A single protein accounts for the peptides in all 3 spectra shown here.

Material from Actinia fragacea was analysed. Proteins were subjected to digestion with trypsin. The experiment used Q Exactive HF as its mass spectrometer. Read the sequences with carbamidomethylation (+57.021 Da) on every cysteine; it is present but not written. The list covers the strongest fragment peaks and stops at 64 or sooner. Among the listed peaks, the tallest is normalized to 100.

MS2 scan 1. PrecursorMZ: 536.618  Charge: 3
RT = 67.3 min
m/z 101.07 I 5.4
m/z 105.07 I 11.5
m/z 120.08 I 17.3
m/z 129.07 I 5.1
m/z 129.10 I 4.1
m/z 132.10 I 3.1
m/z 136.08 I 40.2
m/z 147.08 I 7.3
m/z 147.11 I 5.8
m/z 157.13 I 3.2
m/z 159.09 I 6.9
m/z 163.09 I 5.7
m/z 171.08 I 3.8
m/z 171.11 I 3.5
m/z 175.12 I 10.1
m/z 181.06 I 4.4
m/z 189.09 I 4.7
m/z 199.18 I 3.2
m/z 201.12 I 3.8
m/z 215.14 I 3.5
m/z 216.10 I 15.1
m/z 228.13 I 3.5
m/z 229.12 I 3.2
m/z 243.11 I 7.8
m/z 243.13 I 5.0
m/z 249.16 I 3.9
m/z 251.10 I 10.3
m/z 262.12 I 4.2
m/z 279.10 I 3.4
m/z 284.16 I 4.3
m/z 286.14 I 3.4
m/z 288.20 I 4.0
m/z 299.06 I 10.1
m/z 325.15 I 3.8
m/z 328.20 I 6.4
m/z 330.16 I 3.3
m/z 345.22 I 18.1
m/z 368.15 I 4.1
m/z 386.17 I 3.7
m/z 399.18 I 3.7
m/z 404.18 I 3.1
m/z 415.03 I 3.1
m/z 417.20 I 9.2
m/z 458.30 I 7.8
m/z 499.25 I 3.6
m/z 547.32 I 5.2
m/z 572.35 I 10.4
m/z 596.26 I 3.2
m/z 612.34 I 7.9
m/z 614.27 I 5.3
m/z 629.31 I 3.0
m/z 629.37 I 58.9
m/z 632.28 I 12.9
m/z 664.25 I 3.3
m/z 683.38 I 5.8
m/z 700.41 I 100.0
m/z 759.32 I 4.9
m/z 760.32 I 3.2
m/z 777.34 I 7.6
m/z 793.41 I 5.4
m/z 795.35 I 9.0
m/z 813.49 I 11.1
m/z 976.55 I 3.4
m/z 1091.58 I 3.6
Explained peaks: [(175.12, "y1+"), (288.20, "y2+"), (345.22, "y3+"), (458.30, "y4+"), (572.35, "y5+"), (629.37, "y6+"), (700.41, "y7+"), (813.49, "y8+"), (976.55, "y9+"), (1091.58, "y10+"), (216.10, "b2+"), (404.18, "b4+"), (632.28, "b6+"), (795.35, "b7+"), (328.20, "y3-NH3+"), (612.34, "y6-NH3+"), (683.38, "y7-NH3+"), (386.17, "b4-H2O+"), (499.25, "b5-H2O+"), (614.27, "b6-H2O+"), (777.34, "b7-H2O+"), (129.07, "internal AG"), (171.08, "internal ST-H2O"), (171.11, "internal LG"), (189.09, "internal ST"), (201.12, "internal LD-CO"), (215.14, "internal TL"), (228.13, "internal NL"), (229.12, "internal LD"), (243.11, "internal AGN"), (251.10, "internal DY-CO"), (279.10, "internal DY"), (330.16, "internal TLD"), (417.20, "internal STLD"), (101.07, "imm(Q)"), (136.08, "imm(Y)")]
Suggested sequence: SQSTLDYIAGNLGLR
Probability correct: 99%

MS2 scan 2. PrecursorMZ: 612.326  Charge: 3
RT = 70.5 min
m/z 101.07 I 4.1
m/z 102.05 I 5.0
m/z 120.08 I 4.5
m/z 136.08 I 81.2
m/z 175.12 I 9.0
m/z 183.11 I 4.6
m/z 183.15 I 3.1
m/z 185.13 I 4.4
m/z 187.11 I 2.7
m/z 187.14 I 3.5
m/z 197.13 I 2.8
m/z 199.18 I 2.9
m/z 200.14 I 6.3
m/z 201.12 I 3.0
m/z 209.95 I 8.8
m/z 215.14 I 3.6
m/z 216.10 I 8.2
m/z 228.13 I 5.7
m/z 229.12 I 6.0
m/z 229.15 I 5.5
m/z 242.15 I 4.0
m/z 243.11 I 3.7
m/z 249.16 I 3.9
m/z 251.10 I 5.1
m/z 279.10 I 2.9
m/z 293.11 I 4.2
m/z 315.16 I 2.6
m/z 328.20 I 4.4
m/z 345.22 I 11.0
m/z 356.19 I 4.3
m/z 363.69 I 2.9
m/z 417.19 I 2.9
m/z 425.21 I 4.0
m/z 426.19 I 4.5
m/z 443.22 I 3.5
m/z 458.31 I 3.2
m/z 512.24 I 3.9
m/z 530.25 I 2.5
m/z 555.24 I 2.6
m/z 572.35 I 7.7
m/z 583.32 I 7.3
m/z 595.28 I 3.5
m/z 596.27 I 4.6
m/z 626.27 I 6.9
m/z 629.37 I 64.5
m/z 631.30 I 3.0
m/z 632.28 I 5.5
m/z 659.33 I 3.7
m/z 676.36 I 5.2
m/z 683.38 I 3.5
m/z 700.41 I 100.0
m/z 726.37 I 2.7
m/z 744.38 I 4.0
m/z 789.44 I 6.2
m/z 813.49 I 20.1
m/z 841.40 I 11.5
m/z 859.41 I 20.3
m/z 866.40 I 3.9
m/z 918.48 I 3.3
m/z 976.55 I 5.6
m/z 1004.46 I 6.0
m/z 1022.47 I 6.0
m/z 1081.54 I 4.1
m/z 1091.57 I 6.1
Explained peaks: [(175.12, "y1+"), (345.22, "y3+"), (458.31, "y4+"), (572.35, "y5+"), (629.37, "y6+"), (700.41, "y7+"), (813.49, "y8+"), (976.55, "y9+"), (1091.57, "y10+"), (228.13, "b2+"), (315.16, "b3+"), (443.22, "b4+"), (530.25, "b5+"), (631.30, "b6+"), (744.38, "b7+"), (859.41, "b8+"), (1022.47, "b9+"), (328.20, "y3-NH3+"), (683.38, "y7-NH3+"), (425.21, "b4-H2O+"), (426.19, "b4-NH3+"), (512.24, "b5-H2O+"), (726.37, "b7-H2O+"), (841.40, "b8-H2O+"), (1004.46, "b9-H2O+"), (101.07, "a1+"), (200.14, "a2+"), (185.13, "internal IA"), (187.11, "internal VS"), (187.14, "internal TL-CO"), (197.13, "internal TL-H2O"), (201.12, "internal LD-CO"), (215.14, "internal TL"), (216.10, "internal SQ"), (229.12, "internal LD"), (242.15, "internal IAG"), (243.11, "internal AGN"), (251.10, "internal DY-CO"), (279.10, "internal DY"), (356.19, "internal IAGN"), (417.19, "internal STLD"), (136.08, "imm(Y)")]
Suggested sequence: QVSQSTLDYIAGNLGLR
Probability correct: 99%

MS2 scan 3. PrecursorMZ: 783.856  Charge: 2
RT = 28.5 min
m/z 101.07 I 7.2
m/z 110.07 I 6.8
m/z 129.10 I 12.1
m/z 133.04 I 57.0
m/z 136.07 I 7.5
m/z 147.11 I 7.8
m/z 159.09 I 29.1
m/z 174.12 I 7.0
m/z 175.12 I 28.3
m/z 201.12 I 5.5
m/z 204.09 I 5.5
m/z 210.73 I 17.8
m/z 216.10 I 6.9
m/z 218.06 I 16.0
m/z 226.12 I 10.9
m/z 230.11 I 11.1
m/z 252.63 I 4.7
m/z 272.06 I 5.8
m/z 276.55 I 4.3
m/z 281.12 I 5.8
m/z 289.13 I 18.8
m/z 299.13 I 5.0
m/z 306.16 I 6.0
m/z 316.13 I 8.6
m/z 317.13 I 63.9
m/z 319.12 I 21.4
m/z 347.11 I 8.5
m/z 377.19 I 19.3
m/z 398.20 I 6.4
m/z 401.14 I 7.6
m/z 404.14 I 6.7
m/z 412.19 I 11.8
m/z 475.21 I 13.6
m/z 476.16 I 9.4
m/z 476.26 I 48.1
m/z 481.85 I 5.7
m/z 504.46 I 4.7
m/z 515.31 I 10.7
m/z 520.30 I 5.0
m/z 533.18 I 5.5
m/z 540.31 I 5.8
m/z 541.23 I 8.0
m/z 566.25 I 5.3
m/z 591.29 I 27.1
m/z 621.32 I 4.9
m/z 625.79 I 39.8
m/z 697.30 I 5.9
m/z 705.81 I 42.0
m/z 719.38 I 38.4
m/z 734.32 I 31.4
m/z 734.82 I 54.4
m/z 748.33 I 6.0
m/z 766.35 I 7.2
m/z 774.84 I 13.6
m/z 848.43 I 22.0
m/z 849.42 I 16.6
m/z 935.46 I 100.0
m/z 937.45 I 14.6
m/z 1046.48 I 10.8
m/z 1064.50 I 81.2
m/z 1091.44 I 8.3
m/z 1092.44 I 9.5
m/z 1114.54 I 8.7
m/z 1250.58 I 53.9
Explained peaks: [(175.12, "y1+"), (306.16, "y2+"), (377.19, "y3+"), (476.26, "y4+"), (591.29, "y5+"), (719.38, "y6+"), (848.43, "y7+"), (935.46, "y8+"), (1064.50, "y9+"), (1250.58, "y10+"), (625.79, "y10++"), (705.81, "y11++"), (734.32, "y12++"), (317.13, "b3+"), (1091.44, "b9+"), (1046.48, "y9-H2O+"), (129.10, "a2+"), (289.13, "a3+"), (218.06, "internal GC"), (316.13, "internal WE"), (319.12, "internal CW-CO"), (347.11, "internal CW"), (404.14, "internal GCW"), (476.16, "internal CWE"), (533.18, "internal GCWE"), (133.04, "imm(C(cam))"), (159.09, "imm(W)"), (734.82, "y12++ 13C"), (1092.44, "b9+ 13C")]
Suggested sequence: VGCWESEKDVAMR
Probability correct: 99%

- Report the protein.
  beta-N-acetylhexosaminidase (LOC116300351, A0A6P8IF06, Actinia tenebrosa).